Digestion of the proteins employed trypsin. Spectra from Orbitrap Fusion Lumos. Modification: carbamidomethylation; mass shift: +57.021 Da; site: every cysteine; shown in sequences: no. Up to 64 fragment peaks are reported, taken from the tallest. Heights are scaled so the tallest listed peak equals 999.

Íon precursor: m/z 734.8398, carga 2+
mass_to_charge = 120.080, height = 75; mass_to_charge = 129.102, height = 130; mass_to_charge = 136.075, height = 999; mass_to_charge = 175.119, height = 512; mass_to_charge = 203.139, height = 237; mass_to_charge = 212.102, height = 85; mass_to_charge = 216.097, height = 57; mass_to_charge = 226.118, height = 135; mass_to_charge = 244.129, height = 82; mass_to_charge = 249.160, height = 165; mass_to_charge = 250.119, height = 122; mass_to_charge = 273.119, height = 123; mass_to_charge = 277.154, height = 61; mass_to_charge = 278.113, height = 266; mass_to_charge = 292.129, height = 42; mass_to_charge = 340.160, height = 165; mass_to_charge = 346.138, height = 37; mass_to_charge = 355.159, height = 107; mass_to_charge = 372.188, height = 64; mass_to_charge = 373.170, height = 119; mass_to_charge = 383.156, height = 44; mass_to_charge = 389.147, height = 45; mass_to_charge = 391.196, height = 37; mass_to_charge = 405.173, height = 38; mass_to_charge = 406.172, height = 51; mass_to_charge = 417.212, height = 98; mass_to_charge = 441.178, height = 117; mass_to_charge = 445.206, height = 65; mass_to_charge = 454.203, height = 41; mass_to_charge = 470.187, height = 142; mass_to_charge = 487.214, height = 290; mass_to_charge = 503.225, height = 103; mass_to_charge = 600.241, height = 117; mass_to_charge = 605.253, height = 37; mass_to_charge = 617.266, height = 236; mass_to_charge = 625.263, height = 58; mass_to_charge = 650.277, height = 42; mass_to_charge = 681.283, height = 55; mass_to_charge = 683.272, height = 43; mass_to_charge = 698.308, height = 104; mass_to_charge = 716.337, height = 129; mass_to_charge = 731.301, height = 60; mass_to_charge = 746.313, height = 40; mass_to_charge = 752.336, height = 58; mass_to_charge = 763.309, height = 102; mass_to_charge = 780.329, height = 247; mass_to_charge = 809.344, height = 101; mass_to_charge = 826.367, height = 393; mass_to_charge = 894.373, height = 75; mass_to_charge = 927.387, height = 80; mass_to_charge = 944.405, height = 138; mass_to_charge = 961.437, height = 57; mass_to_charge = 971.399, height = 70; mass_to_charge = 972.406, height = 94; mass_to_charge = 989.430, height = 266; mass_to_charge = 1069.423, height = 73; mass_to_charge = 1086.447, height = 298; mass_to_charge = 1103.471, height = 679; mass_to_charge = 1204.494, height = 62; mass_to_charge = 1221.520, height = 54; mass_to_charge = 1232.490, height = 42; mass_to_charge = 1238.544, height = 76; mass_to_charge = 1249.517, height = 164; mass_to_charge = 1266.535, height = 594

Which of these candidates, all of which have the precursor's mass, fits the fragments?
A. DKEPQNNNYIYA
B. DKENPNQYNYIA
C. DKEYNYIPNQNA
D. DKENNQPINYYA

Choice B, DKENPNQYNYIA. A count of matched b and y ions gives 4 for A, 9 for B, 3 for C and 4 for D.

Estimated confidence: almost certain
Fragment ions: y2 = 203.14, b2 = 244.13, b3 = 373.17, b4 = 487.21, b6 = 698.31, b7 = 826.37, b8 = 989.43, b9 = 1103.47, b10 = 1266.54, b2-18 = 226.12, b3-18 = 355.16, b4-17 = 470.19, b6-17 = 681.28, b7-17 = 809.34, b7-17^2 = 405.17, b8-17 = 972.41, b9-17 = 1086.45, b10-17 = 1249.52, b10-17^2 = 625.26, a8 = 961.44, a10 = 1238.54, internal-NP = 212.10, internal-YI-28 = 249.16, internal-YN-28 = 250.12, internal-YI = 277.15, internal-YN = 278.11, internal-QY = 292.13, internal-PNQ = 340.16, internal-KEN = 372.19, internal-NYI = 391.20, internal-NQY = 406.17, internal-YNY = 441.18, internal-NPNQ = 454.20, internal-PNQY = 503.23, internal-PNQYN = 617.27, internal-PNQYNY = 780.33, immonium Y = 136.08